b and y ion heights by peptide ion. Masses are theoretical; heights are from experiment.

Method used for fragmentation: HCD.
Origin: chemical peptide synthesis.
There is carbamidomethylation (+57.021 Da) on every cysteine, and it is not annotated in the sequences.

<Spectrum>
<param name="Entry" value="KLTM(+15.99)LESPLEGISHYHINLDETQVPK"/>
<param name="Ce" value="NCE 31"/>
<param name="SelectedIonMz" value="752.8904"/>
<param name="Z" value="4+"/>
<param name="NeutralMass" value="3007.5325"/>
<m_z>147.113 242.186 244.166 343.234 366.702 410.218 458.744 471.293 490.269 515.286 572.340 579.807 603.353 608.318 617.651 618.314 694.023 701.383 708.376 730.711 731.717 732.396 759.722 770.060 776.906 797.405 816.410 819.428 840.431 840.921 858.437 889.443 897.463 922.465 925.973 926.967 929.494 990.495 1029.565 1043.537 1095.563 1156.621 1158.608 1215.629</m_z>
<height>15.7 6.4 100.0 7.8 5.2 11.2 18.2 3.7 5.4 4.0 5.6 5.5 9.5 9.4 5.1 12.3 18.9 9.7 4.6 15.9 5.4 22.9 7.2 5.5 5.6 11.1 19.5 56.0 5.3 24.4 9.2 9.6 12.9 6.1 40.4 34.5 15.8 46.8 21.4 16.2 9.1 5.4 6.0 6.4</height>
<ion>"y1" "b2" "y2" "y3" "b6^2" "b7^2" "b8^2" "y4" "b4" "b9^2" "y5" "b10^2" "b5" "b11^2" "y16^3" "b16^3" "b18^3" "y6" "b13^2" "y19^3" "b19^3" "b6" "y20^3" "b20^3" "b14^2" "y13^2" "y7" "b7" "y22^3" "y14^2" "b15^2" "y23^3" "y15^2" "b24^3" "y16^2" "b16^2" "y8" "y17^2" "b9" "y9" "y19^2" "y10" "b10" "b11"</ion>
</Spectrum>

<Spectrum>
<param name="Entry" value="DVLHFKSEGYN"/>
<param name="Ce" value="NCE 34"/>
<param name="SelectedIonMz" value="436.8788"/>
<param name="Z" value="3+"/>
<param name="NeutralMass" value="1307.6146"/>
<m_z>133.061 215.103 296.124 328.187 414.224 465.246 478.745 491.225 507.256 547.767 588.788 612.314 697.315 740.409 844.384 956.484 1013.505</m_z>
<height>100.0 40.0 1.7 3.8 3.9 22.7 1.4 8.2 7.3 3.2 2.1 13.2 1.3 4.7 2.7 1.5 3.0</height>
<ion>"y1" "b2" "y2" "b3" "b7^2" "b4" "b8^2" "y8^2" "b9^2" "y9^2" "b10^2" "b5" "y6" "b6" "y7" "b8" "b9"</ion>
</Spectrum>

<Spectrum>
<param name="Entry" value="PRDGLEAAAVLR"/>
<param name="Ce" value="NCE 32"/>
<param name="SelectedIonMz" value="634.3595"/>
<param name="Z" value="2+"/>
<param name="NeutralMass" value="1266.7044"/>
<m_z>175.119 254.161 288.203 369.188 370.190 387.271 405.709 426.210 441.227 458.309 490.762 529.346 547.304 585.833 600.383 668.336 729.425 739.373 810.410 842.509 881.448 899.531 980.516 1014.558 1093.600</m_z>
<height>100.0 47.0 12.2 26.5 11.4 4.3 25.8 2.9 22.2 3.9 6.3 8.2 4.2 16.3 38.6 21.2 19.7 6.1 10.4 8.8 40.8 42.0 39.0 71.0 30.9</height>
<ion>"y1" "b2" "y2" "b3" "b7^2" "y3" "b8^2" "b4" "b9^2" "y4" "b10^2" "y5" "b11^2" "y11^2" "y6" "b6" "y7" "b7" "b8" "y8" "b9" "y9" "b10" "y10" "b11"</ion>
</Spectrum>

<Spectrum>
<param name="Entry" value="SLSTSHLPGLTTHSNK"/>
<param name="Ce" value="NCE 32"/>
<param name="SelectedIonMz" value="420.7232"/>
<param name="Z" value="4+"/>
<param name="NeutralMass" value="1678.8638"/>
<m_z>131.081 147.113 201.123 243.127 261.156 293.651 318.838 344.175 348.188 429.227 431.230 464.913 476.235 477.754 485.247 493.923 534.296 586.294 602.825 613.294 646.341 687.342 800.426 823.431 857.448 954.500 1067.584</m_z>
<height>8.6 63.7 90.2 34.9 25.0 20.8 11.4 26.8 72.4 8.6 15.0 6.2 3.5 100.0 75.4 24.0 13.3 70.4 6.7 5.4 8.6 81.3 14.8 3.2 40.1 66.6 7.3</height>
<ion>"y2^2" "y1" "b2" "y4^2" "y2" "y5^2" "y9^3" "y6^2" "y3" "y8^2" "y12^3" "y13^3" "b5" "y9^2" "y4" "y14^3" "y10^2" "y5" "y11^2" "b6" "y12^2" "y6" "y7" "b8" "y8" "y9" "y10"</ion>
</Spectrum>

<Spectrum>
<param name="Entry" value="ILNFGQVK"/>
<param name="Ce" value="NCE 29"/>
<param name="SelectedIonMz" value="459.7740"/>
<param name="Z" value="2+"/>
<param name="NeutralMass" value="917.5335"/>
<m_z>147.113 227.175 246.181 341.218 346.690 374.240 403.232 431.261 488.287 578.330 692.373 805.457</m_z>
<height>3.1 22.0 4.3 4.9 0.3 1.7 1.8 16.1 0.7 21.0 100.0 39.6</height>
<ion>"y1" "b2" "y2" "b3" "y6^2" "y3" "y7^2" "y4" "b4" "y5" "y6" "y7"</ion>
</Spectrum>

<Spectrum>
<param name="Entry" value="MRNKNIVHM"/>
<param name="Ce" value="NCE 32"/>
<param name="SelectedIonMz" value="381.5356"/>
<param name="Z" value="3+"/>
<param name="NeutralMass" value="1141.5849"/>
<m_z>150.058 287.117 288.149 322.668 386.186 402.192 530.287 613.313 644.330 856.482</m_z>
<height>44.9 100.0 20.6 14.6 38.2 20.3 36.6 9.5 22.1 10.4</height>
<ion>"y1" "y2" "b2" "b5^2" "y3" "b3" "b4" "y5" "b5" "b7"</ion>
</Spectrum>

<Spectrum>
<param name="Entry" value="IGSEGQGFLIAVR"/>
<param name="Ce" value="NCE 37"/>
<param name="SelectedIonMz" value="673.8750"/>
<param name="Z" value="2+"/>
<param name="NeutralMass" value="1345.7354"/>
<m_z>171.113 175.119 258.145 274.187 345.224 387.187 458.309 571.393 718.461 775.482 903.541 960.562 1073.563 1089.605 1176.637 1233.659</m_z>
<height>33.5 32.1 13.1 10.1 38.6 2.9 29.2 35.1 23.5 100.0 24.9 77.8 1.1 16.8 12.7 35.9</height>
<ion>"b2" "y1" "b3" "y2" "y3" "b4" "y4" "y5" "y6" "y7" "y8" "y9" "b11" "y10" "y11" "y12"</ion>
</Spectrum>

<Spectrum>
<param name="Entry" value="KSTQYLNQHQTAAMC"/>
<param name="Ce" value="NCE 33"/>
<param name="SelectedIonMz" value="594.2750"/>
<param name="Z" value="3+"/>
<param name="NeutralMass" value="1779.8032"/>
<m_z>179.048 216.134 310.089 317.182 381.126 418.219 445.241 482.248 550.778 608.304 614.807 665.331 700.849 721.388 736.368 801.888 835.431 963.489 1100.548</m_z>
<height>100.0 1.4 10.4 0.4 0.4 0.2 0.7 0.7 3.9 1.4 9.6 9.4 11.9 1.1 14.5 1.4 0.4 1.5 1.5</height>
<ion>"y1" "b2" "y2" "b3" "y3" "b7^2" "b4" "b8^2" "b9^2" "b5" "b10^2" "b11^2" "b12^2" "b6" "b13^2" "b14^2" "b7" "b8" "b9"</ion>
</Spectrum>

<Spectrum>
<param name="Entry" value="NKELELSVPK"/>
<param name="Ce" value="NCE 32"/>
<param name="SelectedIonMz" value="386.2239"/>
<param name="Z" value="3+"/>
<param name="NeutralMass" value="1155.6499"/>
<m_z>147.113 243.140 244.166 307.661 343.234 372.188 430.266 485.272 543.350 614.314 672.393</m_z>
<height>19.6 8.6 100.0 0.8 7.0 15.1 18.0 10.5 8.3 8.6 1.1</height>
<ion>"y1" "b4^2" "y2" "b5^2" "y3" "b3" "y4" "b4" "y5" "b5" "y6"</ion>
</Spectrum>

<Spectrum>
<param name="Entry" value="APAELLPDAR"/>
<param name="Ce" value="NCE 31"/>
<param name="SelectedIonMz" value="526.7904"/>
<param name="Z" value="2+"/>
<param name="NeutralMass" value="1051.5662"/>
<m_z>169.097 175.119 240.134 246.156 361.183 369.177 442.745 458.236 482.261 491.272 571.320 595.345 684.404 807.425 813.446 884.484 981.536</m_z>
<height>52.8 19.8 20.6 100.0 2.9 26.4 1.0 81.5 23.7 74.4 58.3 15.7 63.8 5.3 60.8 99.1 6.7</height>
<ion>"b2" "y1" "b3" "y2" "y3" "b4" "y8^2" "y4" "b5" "y9^2" "y5" "b6" "y6" "b8" "y7" "y8" "y9"</ion>
</Spectrum>

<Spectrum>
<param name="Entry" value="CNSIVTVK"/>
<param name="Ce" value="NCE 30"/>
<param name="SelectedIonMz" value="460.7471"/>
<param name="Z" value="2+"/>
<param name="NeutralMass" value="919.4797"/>
<m_z>147.113 246.181 275.081 347.229 362.113 446.297 475.197 559.381 574.265 646.413 760.456</m_z>
<height>79.3 41.1 42.0 85.0 28.9 89.4 6.6 31.7 1.7 100.0 36.4</height>
<ion>"y1" "y2" "b2" "y3" "b3" "y4" "b4" "y5" "b5" "y6" "y7"</ion>
</Spectrum>

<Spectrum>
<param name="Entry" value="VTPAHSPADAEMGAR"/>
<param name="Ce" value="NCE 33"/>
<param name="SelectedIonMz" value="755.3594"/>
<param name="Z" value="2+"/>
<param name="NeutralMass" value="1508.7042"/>
<m_z>175.119 201.123 369.213 434.218 506.272 571.256 593.304 606.775 634.298 655.301 705.825 749.325 820.362 917.415 1004.447 1141.505 1212.543 1309.595</m_z>
<height>3.2 6.8 2.9 6.4 5.7 35.0 16.7 5.4 22.5 88.9 16.0 2.2 4.3 100.0 74.5 22.3 5.9 15.2</height>
<ion>"y1" "b2" "b4" "y4" "b5" "y11^2" "b6" "y12^2" "y6" "y13^2" "y14^2" "y7" "y8" "y9" "y10" "y11" "y12" "y13"</ion>
</Spectrum>

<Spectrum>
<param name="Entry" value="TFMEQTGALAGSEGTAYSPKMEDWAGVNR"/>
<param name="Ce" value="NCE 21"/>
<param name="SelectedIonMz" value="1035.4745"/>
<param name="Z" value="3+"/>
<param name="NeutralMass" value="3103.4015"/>
<m_z>175.119 249.123 380.164 509.206 637.265 651.817 695.333 702.368 738.313 795.334 812.383 862.907 866.371 891.417 955.939 979.455 999.455 1014.473 1027.965 1050.492 1063.484 1107.514 1120.026 1155.545 1184.055 1234.579 1298.608 1302.626 1363.130 1389.658 1428.650</m_z>
<height>2.1 35.1 14.2 18.0 16.2 7.0 13.0 5.6 21.4 4.4 4.3 2.7 17.9 10.9 3.9 20.1 15.1 5.3 100.0 15.9 95.8 2.8 55.7 24.1 82.4 66.7 35.6 3.4 22.3 3.6 16.3</height>
<ion>"y1" "b2" "b3" "b4" "b5" "y11^2" "y12^2" "y6" "b6" "b7" "y14^2" "y15^2" "b8" "y16^2" "y17^2" "b9" "y18^2" "b20^2" "y19^2" "b10" "y20^2" "b11" "y21^2" "y22^2" "y23^2" "y24^2" "y25^2" "y11" "y26^2" "y12" "y27^2"</ion>
</Spectrum>

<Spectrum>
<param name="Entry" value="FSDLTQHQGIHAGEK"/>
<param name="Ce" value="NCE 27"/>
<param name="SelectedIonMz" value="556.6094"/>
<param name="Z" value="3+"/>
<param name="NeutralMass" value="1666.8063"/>
<m_z>147.113 235.108 271.140 333.177 350.135 356.193 404.214 420.222 463.219 488.752 507.736 541.273 552.781 564.266 603.305 632.807 659.847 696.836 711.378 717.360 760.876 839.437 976.496 1014.464 1104.554 1127.548 1205.602</m_z>
<height>1.9 14.2 0.7 3.1 8.6 0.4 4.3 0.5 0.6 8.4 0.6 5.8 3.0 0.6 28.6 1.5 22.5 1.8 6.9 86.6 100.0 4.5 6.2 0.9 0.7 0.7 0.7</height>
<ion>"y1" "b2" "y5^2" "y3" "b3" "y7^2" "y4" "y8^2" "b4" "y9^2" "b9^2" "y5" "y10^2" "b5" "y11^2" "b11^2" "y12^2" "b13^2" "y7" "y13^2" "y14^2" "y8" "y9" "b9" "y10" "b10" "y11"</ion>
</Spectrum>